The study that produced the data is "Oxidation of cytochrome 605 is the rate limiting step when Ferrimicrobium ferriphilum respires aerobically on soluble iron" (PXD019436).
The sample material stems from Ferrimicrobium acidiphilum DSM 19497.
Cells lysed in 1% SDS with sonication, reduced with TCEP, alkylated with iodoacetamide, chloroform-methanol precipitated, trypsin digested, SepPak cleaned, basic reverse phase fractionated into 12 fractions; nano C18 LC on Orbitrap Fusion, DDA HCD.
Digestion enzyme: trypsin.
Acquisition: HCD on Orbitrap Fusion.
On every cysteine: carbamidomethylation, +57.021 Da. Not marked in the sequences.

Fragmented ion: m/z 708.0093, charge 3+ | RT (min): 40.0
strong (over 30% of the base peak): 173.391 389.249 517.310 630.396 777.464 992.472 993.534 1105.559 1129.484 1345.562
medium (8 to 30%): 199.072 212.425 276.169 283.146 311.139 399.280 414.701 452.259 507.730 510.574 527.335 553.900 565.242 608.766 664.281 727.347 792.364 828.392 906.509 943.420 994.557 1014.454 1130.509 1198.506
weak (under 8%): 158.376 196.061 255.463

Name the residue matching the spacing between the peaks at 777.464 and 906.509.
Peak-to-peak difference 129.045; matches glutamate (E), residue mass 129.043.

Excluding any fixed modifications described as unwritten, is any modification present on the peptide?
Reportable modification: yes; oxidation on M5.

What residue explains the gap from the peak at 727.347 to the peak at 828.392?
The difference is 101.045, which corresponds to threonine (T), residue mass 101.048.

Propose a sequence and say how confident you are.
DLTHM(ox)LTDADSEFLQITR, 0.99

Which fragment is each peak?
mz,ion
276.169,y2
389.249,y3
517.310,y4
630.396,y5
777.464,y6
906.509,y7
993.534,y8
727.347,b6
828.392,b7
414.701,b7²⁺
943.420,b8
1014.454,b9
507.730,b9²⁺
1129.484,b10
565.242,b10²⁺
608.766,b11²⁺
1345.562,b12
1198.506,b11-H2O
664.281,b12-H2O²⁺

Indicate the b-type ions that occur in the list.
b6, b7, b8, b9, b10, b11 and b12.

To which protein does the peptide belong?
[acyl-carrier-protein] S-malonyltransferase (baeC, A0A0D8FSJ5), residues 39 to 56.